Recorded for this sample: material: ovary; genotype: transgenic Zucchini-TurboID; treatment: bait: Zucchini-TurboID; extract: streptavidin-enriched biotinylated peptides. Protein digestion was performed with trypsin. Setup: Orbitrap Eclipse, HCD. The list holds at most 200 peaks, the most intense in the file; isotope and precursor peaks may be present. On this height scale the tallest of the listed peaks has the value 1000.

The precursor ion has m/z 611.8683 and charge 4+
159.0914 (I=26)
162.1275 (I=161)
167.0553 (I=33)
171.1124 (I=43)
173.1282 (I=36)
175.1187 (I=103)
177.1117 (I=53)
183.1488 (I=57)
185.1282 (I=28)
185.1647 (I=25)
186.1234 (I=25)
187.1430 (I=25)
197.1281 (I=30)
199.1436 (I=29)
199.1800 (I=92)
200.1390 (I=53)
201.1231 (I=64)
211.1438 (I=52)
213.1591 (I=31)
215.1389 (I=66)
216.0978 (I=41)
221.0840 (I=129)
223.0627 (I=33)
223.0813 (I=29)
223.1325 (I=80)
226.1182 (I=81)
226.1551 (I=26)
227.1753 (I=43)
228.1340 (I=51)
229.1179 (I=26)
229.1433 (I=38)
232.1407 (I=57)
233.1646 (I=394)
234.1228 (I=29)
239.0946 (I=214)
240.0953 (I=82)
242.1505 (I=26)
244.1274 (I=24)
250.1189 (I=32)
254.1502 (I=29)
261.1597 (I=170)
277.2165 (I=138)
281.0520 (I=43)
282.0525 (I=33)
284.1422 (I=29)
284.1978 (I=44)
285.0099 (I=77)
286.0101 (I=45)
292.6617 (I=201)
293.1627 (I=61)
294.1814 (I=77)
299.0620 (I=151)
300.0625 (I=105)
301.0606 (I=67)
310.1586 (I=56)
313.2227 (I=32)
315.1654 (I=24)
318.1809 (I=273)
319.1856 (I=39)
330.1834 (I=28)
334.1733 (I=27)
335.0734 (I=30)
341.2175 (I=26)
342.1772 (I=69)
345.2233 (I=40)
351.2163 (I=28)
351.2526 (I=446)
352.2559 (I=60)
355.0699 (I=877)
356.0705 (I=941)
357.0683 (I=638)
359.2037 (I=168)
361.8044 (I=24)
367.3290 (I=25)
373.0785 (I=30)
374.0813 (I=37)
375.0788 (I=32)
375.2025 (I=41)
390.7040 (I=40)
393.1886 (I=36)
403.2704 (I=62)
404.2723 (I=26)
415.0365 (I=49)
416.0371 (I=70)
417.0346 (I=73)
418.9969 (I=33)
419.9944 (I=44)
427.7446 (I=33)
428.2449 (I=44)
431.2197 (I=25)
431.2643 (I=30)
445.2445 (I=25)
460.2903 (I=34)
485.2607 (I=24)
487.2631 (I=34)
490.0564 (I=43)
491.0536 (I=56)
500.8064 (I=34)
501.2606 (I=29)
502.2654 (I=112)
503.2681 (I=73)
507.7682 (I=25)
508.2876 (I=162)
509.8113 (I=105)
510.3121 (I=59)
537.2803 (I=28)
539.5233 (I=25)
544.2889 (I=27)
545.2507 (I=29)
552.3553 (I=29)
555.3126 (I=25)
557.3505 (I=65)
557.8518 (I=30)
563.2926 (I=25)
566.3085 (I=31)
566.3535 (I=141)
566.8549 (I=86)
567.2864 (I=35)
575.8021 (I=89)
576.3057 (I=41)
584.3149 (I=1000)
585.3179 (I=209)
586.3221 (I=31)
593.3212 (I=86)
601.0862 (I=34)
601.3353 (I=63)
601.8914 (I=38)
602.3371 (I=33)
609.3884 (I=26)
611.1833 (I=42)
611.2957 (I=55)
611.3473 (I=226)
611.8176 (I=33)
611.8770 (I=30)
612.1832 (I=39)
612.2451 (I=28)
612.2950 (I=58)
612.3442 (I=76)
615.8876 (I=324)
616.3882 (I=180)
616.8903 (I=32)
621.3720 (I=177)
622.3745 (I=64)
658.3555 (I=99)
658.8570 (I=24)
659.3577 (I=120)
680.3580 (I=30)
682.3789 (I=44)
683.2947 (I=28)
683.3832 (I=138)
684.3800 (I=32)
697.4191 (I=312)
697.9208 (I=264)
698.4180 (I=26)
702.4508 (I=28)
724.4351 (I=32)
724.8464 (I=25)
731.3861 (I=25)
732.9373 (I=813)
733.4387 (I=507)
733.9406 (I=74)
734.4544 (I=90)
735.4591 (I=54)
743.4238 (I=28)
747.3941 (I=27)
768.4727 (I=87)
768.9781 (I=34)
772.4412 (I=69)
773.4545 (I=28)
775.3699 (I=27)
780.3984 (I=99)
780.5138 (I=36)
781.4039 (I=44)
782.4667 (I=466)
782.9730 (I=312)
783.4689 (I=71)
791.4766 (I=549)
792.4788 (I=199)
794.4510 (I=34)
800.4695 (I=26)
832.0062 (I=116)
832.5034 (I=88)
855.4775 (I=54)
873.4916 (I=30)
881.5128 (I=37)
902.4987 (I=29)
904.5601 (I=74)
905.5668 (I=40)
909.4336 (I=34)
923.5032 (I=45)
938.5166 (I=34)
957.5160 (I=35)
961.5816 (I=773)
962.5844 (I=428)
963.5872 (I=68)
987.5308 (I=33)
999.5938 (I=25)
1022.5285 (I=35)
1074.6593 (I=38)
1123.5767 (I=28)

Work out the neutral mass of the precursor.
Applying (m/z − 1.00728) × 4 yields 2443.444 Da.

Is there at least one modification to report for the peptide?
None to report.

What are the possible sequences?
* AVGIARIVHTLVYAVVVVPQPSR (almost certain, 99%)

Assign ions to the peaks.
b2 at 171.1124, y1 at 175.1187, a3 at 200.1390, b3 at 228.1340, int GIA at 242.1505, y5^2 at 292.6617, y5^2 iso1 at 293.1627, a4 at 313.2227, int VYA at 334.1733, b4 at 341.2175, y3-NH3 at 342.1772, y3 at 359.2037, y4 at 487.2631, b10-H2O^2 at 500.8064, b10^2 at 509.8113, b10^2 iso1 at 510.3121, b11-H2O^2 at 557.3505, b11-H2O^2 iso1 at 557.8518, y5-H2O at 566.3085, b11^2 at 566.3535, b11^2 iso1 at 566.8549, y5-NH3 at 567.2864, y5 at 584.3149, y5 iso1 at 585.3179, y5 iso2 at 586.3221, b12^2 at 615.8876, b12^2 iso1 at 616.3882, b12^2 iso2 at 616.8903, y6 at 683.3832, b13^2 at 697.4191, b13^2 iso1 at 697.9208, b13^2 iso2 at 698.4180, b14^2 at 732.9373, b14^2 iso1 at 733.4387, b14^2 iso2 at 733.9406, b8 at 780.5138, b16^2 at 832.0062, b16^2 iso1 at 832.5034, y8 at 881.5128

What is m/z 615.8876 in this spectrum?
At m/z 615.8876 the ion is b12^2, which denotes the first 12 residues (AVGIARIVHTLV), charge 2+.

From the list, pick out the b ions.
b2, b3, b4, b8, b10, b11, b12, b13, b14 and b16.

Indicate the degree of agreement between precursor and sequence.
Compared with the calculated m/z (611.8680), the error amounts to +0.6 ppm.